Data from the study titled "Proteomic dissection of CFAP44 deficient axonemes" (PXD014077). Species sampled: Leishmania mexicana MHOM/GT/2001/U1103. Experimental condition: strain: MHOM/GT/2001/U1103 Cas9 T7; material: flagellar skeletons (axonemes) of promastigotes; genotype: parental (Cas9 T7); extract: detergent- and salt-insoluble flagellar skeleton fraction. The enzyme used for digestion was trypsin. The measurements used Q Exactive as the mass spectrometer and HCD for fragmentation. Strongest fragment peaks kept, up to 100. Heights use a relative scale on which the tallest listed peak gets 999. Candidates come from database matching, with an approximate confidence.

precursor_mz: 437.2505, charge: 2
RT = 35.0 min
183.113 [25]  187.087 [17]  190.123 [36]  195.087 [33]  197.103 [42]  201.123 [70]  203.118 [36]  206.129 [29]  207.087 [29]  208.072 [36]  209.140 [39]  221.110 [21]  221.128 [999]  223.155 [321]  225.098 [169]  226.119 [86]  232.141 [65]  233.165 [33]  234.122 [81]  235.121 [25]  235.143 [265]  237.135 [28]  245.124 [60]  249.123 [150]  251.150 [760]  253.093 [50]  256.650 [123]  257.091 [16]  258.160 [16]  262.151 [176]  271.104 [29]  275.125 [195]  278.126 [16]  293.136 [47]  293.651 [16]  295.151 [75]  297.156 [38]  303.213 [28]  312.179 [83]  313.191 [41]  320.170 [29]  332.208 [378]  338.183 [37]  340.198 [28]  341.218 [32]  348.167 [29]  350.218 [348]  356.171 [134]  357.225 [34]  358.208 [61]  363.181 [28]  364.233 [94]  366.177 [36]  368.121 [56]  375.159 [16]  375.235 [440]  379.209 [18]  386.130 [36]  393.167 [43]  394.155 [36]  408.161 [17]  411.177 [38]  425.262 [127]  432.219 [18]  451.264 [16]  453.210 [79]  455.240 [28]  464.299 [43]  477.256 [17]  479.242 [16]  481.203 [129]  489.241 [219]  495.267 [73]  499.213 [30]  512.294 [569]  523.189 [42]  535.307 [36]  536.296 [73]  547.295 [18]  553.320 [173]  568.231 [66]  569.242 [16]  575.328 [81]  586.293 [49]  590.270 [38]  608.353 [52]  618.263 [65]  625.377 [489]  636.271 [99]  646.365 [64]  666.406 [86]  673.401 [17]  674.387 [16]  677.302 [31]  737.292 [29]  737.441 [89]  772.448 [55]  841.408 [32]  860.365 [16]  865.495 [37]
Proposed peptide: TFLHLSR (99%)
Modified residues: none
Intensity explained: 37%
Protein's organism: Leishmania mexicana
Precursor neutral mass: 872.486 Da
Assigned peaks:
ion	m/z
y2	262.151
y3	375.235
y4	512.294
y4++	256.650
y5	625.377
y5++	313.191
y6	772.448
b2	249.123
y2-NH3	245.124
y3-H2O	357.225
y3-NH3	358.208
y4-NH3	495.267
y5-NH3	608.353
a2	221.128
int(HLS-H2O)	320.170
int(HLS)	338.183
int(LHL)	364.233
int(LHLS)	451.264
Further peaks fit a co-eluting peptide: HLVPQALQLHR [z=3] - b2 251.150, y2 312.179, b3 350.218, y3 425.262, y4 553.320, b5 575.328, b6 646.365, y5 666.406, y6 737.441, y7 865.495